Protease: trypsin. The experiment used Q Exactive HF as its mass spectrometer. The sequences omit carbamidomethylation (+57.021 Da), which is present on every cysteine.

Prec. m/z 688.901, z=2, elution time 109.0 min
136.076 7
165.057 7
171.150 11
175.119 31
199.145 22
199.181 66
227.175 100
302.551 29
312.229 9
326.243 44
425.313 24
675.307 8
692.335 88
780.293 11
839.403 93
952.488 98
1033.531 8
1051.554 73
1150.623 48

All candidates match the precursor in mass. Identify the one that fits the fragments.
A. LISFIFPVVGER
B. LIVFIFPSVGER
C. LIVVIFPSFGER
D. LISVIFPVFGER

LIVVIFPSFGER, labeled C. The b and y ion matches total 3 for A, 5 for B, 9 for C and 3 for D.

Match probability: 99%
Labelled peaks: [(171.15, "int. VV-CO"), (175.12, "y1"), (199.15, "int. VV"), (199.18, "a2"), (227.18, "b2"), (312.23, "int. IVV"), (326.24, "b3"), (425.31, "b4"), (675.31, "y6-NH3"), (692.34, "y6"), (839.40, "y7"), (952.49, "y8"), (1051.55, "y9"), (1150.62, "y10")]